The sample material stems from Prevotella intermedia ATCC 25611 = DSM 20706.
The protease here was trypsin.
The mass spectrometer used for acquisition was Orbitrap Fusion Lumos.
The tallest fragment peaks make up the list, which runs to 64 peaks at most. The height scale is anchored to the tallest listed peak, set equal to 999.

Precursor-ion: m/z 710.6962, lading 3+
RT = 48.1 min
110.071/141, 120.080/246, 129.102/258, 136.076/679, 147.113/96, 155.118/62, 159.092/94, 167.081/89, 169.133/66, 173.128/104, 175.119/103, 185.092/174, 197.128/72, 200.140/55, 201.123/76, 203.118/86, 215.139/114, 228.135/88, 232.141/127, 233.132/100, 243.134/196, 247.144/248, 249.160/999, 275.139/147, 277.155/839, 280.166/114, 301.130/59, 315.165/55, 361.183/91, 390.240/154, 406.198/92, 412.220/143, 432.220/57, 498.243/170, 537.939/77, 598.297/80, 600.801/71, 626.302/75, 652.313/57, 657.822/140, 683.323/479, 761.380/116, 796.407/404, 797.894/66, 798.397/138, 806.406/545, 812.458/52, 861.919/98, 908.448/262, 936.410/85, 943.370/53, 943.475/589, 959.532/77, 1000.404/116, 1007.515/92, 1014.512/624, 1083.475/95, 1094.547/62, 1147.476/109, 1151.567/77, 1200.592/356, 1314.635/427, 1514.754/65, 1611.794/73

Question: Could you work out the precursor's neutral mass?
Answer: Subtract 1.00728 from the m/z and multiply the result by 3: 2129.067 Da.

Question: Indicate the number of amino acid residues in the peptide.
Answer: 18 residues.

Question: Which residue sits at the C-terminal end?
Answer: R = arginine.

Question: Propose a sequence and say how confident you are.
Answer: {"IYIEPSINWAFLGQHEGR": "99%"}

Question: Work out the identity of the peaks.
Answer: y(1)+ at 175.119, y(2)+ at 232.141, y(3)+ at 361.183, y(4)+ at 498.243, y(5)+ at 626.302, y(6)+ at 683.323, y(7)+ at 796.407, y(8)+ at 943.475, y(9)+ at 1014.512, y(10)+ at 1200.592, y(10)++ at 600.801, y(11)+ at 1314.635, y(11)++ at 657.822, y(13)+ at 1514.754, y(14)+ at 1611.794, y(14)++ at 806.406, b(2)+ at 277.155, b(3)+ at 390.240, y(14)-NH3++ at 797.894, y(15)-H2O++ at 861.919, a(2)+ at 249.160, internal PS-H2O at 167.081, internal SI-CO at 173.128, internal PS at 185.092, internal IN-CO at 200.140, internal SI at 201.123, internal IE-CO at 215.139, internal IN at 228.135, internal IE at 243.134, internal NW at 301.130, internal SIN at 315.165, internal YIE at 406.198, internal PSIN at 412.220, internal PSINW at 598.297, immonium H at 110.071, immonium F at 120.080, immonium Y at 136.076, immonium W at 159.092

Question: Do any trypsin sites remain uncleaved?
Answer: Zero.

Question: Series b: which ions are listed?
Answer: b2 and b3.